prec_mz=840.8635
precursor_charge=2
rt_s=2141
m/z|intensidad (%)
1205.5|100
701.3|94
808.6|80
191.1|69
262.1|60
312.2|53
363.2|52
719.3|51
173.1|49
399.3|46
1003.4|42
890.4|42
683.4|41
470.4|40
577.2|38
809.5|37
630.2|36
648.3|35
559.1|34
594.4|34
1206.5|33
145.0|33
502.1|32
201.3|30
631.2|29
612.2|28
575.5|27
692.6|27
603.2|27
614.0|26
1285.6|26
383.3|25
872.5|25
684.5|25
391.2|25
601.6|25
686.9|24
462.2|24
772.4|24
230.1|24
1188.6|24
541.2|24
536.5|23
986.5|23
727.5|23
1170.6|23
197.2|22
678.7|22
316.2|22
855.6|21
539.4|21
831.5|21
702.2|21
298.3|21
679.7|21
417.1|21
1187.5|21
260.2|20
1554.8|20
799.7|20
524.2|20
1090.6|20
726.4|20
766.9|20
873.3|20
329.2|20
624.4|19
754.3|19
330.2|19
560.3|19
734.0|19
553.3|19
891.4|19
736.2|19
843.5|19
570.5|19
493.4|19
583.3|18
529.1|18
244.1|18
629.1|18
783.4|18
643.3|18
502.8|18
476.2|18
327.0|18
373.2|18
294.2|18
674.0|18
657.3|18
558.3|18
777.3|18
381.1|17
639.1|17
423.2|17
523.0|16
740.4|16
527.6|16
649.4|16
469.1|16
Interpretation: TGTSDDAAGNLSDLTAGD - very high, 99%
Mods: none; Formula: C65H105N19O33; Calculated mass: 1679.7122 Da; Error: +0.1 ppm; Intensity explained: 33%; Source protein: Uncharacterized protein (Ccel_2789, B8I7L6); Taxon: Ruminiclostridium cellulolyticum; Measured neutral mass: 1679.712 Da; Specificity: one end was not made by the enzyme; Residues whose order the peaks leave open: T1-T3, S4-D5, G9-N10, S12-D13, G17-D18
Explained peaks: 191.1 is y(2) | 244.1 is y(3)-H2O | 260.2 is b(3) | 262.1 is y(3) | 329.2 is b(4)-H2O | 363.2 is y(4) | 462.2 is b(5) | 476.2 is y(5) | 577.2 is b(6) | 630.2 is b(7)-H2O | 648.3 is b(7) | 649.4 is b(7) isotope | 701.3 is b(8)-H2O | 702.2 is b(8)-H2O isotope | 719.3 is b(8) | 872.5 is b(10)-H2O | 890.4 is b(10) | 891.4 is b(10) isotope | 986.5 is b(11)-NH3 | 1003.4 is b(11) | 1187.5 is b(13)-H2O | 1188.6 is b(13)-NH3 | 1205.5 is b(13) | 1206.5 is b(13) isotope

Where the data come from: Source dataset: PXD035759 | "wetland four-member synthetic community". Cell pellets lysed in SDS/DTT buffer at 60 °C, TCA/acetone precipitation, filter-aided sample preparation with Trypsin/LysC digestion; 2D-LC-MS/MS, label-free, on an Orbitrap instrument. Sample details: organism: Ruminiclostridium cellulolyticum + Desulfovibrio vulgaris + Methanospirillum hungatei + Methanosaeta concilii; strain: H10 + Hildenborough + JF-1 + GP6; material: cells (quad-culture cell pellet); medium: modified VM medium with 10 g/L cellulose. The digest was prepared with trypsin. Instrument: LTQ Orbitrap Elite; fragmentation: HCD. Fragments were measured at unit resolution, so match them within 0.5 m/z.